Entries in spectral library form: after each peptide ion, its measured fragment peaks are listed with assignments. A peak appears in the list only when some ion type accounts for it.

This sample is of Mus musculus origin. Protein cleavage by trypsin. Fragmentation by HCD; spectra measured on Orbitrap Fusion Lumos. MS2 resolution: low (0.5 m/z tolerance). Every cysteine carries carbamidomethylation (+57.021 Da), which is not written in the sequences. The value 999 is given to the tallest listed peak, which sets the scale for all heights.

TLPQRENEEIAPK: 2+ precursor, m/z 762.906
m/z = 129.01; height = 166; id = y1-18,
m/z = 147.07; height = 132; id = y1,
m/z = 187.19; height = 178; id = a2,
m/z = 215.24; height = 83; id = b2,
m/z = 226.11; height = 203; id = y2-18,
m/z = 244.09; height = 999; id = y2,
m/z = 315.21; height = 284; id = y3,
m/z = 428.22; height = 97; id = y4,
m/z = 656.06; height = 526; id = y11(2+),
m/z = 968.46; height = 92; id = b8,
m/z = 1067.44; height = 84; id = y9-18,
m/z = 1097.53; height = 253; id = b9,
m/z = 1098.57; height = 116; id = b9 isotope,
m/z = 1182.50; height = 45; id = a10,
m/z = 1210.60; height = 156; id = b10,
m/z = 1281.61; height = 830; id = b11,
m/z = 1282.65; height = 628; id = b11 isotope,
m/z = 1310.66; height = 79; id = y11,
m/z = 1311.73; height = 66; id = y11 isotope
Posterior probability: 99%

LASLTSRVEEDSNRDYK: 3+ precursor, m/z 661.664
m/z = 129.11; height = 124; id = y1-18,
m/z = 147.07; height = 86; id = y1,
m/z = 157.18; height = 235; id = a2,
m/z = 185.13; height = 212; id = b2,
m/z = 272.19; height = 58; id = b3,
m/z = 310.14; height = 316; id = y2,
m/z = 391.87; height = 65; id = y6(2+),
m/z = 449.31; height = 37; id = y7(2+),
m/z = 513.98; height = 30; id = y8(2+),
m/z = 600.59; height = 136; id = y15(3+),
m/z = 656.01; height = 225; id = precursor-18(3+),
m/z = 749.51; height = 73; id = y12(2+),
m/z = 799.99; height = 242; id = y13(2+),
m/z = 828.61; height = 99; id = b8 or b15-18(2+),
m/z = 837.55; height = 725; id = b15(2+),
m/z = 856.53; height = 127; id = y14(2+),
m/z = 891.09; height = 156; id = y15-18(2+),
m/z = 900.06; height = 999; id = y15(2+),
m/z = 926.56; height = 63; id = y16-18(2+),
m/z = 935.54; height = 367; id = y16(2+),
m/z = 1155.46; height = 12; id = y9,
m/z = 1201.53; height = 21; id = b11,
m/z = 1202.68; height = 15; id = b11 isotope
Posterior probability: 99%

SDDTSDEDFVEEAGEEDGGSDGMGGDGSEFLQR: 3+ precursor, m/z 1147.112
m/z = 175.11; height = 303; id = y1,
m/z = 303.15; height = 331; id = y2,
m/z = 318.13; height = 63; id = b3,
m/z = 416.23; height = 332; id = y3,
m/z = 417.21; height = 90; id = y3 isotope,
m/z = 419.21; height = 93; id = b4,
m/z = 488.20; height = 78; id = b5-18,
m/z = 533.24; height = 59; id = y10(2+),
m/z = 563.33; height = 317; id = y4,
m/z = 598.82; height = 98; id = y11(2+),
m/z = 603.18; height = 73; id = b6-18,
m/z = 627.36; height = 77; id = y12(2+),
m/z = 692.42; height = 124; id = y5,
m/z = 750.25; height = 93; id = b7,
m/z = 776.33; height = 70; id = y16-18(2+),
m/z = 779.38; height = 135; id = y6,
m/z = 785.53; height = 120; id = y16(2+),
m/z = 818.35; height = 91; id = y7-18,
m/z = 836.40; height = 358; id = y7,
m/z = 837.43; height = 208; id = y7 isotope,
m/z = 847.26; height = 116; id = b8-18,
m/z = 865.35; height = 164; id = b8,
m/z = 907.66; height = 156; id = y18(2+),
m/z = 951.48; height = 215; id = y8,
m/z = 994.30; height = 152; id = b9-18,
m/z = 1008.43; height = 304; id = y9,
m/z = 1048.46; height = 287; id = y10-17,
m/z = 1065.47; height = 999; id = y10,
m/z = 1066.47; height = 663; id = y10 isotope,
m/z = 1111.39; height = 176; id = b10,
m/z = 1165.26; height = 227; id = y23(2+),
m/z = 1214.59; height = 126; id = y24(2+),
m/z = 1253.54; height = 225; id = y12,
m/z = 1368.51; height = 157; id = y13,
m/z = 1369.55; height = 175; id = b12,
m/z = 1370.71; height = 96; id = b12 isotope,
m/z = 1437.63; height = 89; id = y14-18,
m/z = 1455.64; height = 65; id = y14,
m/z = 1512.60; height = 38; id = y15,
m/z = 1623.98; height = 21; id = b32-18(2+),
m/z = 1626.66; height = 23; id = b15,
m/z = 1684.54; height = 31; id = y17
Posterior probability: 99%

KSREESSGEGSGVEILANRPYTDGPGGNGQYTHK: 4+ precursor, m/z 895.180
m/z = 129.05; height = 30; id = y1-18,
m/z = 284.11; height = 39; id = y2,
m/z = 385.13; height = 60; id = y3,
m/z = 386.13; height = 20; id = y3 isotope,
m/z = 496.05; height = 62; id = b9(2+),
m/z = 524.34; height = 35; id = b10(2+),
m/z = 529.76; height = 91; id = y10(2+),
m/z = 558.46; height = 151; id = y11(2+),
m/z = 567.81; height = 113; id = b11(2+),
m/z = 596.29; height = 75; id = b12(2+),
m/z = 646.28; height = 233; id = b13(2+),
m/z = 682.99; height = 116; id = y19(3+),
m/z = 710.41; height = 528; id = b14(2+),
m/z = 767.03; height = 495; id = b15(2+),
m/z = 891.03; height = 999; id = precursor-18(4+),
m/z = 931.54; height = 246; id = y17(2+),
m/z = 967.17; height = 685; id = y18(2+),
m/z = 993.88; height = 81; id = b19(2+),
m/z = 1023.68; height = 462; id = y19(2+),
m/z = 1080.24; height = 385; id = y20(2+),
m/z = 1115.61; height = 127; id = y11,
m/z = 1116.56; height = 92; id = y11 isotope,
m/z = 1144.81; height = 579; id = y21(2+) or b33(3+),
m/z = 1222.77; height = 138; id = y23(2+),
m/z = 1231.94; height = 88; id = b23(2+),
m/z = 1260.85; height = 106; id = b24(2+),
m/z = 1419.71; height = 19; id = b14
Posterior probability: 99%